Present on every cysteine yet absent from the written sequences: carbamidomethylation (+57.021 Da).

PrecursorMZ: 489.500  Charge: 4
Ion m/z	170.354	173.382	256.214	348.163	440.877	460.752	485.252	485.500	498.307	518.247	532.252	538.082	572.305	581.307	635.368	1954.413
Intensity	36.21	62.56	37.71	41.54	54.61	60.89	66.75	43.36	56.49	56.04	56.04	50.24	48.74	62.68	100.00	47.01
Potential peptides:
1. RDILHPTSPGSVYHM(ox)TK, 0.90
Chemical formula: C85H135N25O26S
Theoretical neutral mass: 1953.9731 Da
Share of listed intensity explained: 73%
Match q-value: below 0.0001
Protein match: NAD dependent epimerase/dehydratase family protein (FEAC_10160, A0A0D8FYD1)
Protein positions: 150-166
Organism: Ferrimicrobium acidiphilum
Precursor neutral mass: 1953.971 Da
Residues whose order the peaks leave open: R1-L4, P6-S8, P9-S11, H14-K17
Fragment matches:
b(5)	635.368
prec-NH3(4+)	485.252
b(11)(2+)	581.307
b(8)(2+)	460.752
b(4)	498.307
y(9)(2+)	518.247
y(4)	532.252
y(12)(3+)	440.877
b(11)-H2O(2+)	572.305
prec-NH3(4+) 13C	485.500
y(5)(2+)	348.163

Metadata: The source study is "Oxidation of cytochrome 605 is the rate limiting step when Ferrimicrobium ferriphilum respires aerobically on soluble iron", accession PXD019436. Sample species: Ferrimicrobium acidiphilum DSM 19497. Protease used: trypsin. Acquisition details: instrument Orbitrap Fusion, fragmentation HCD.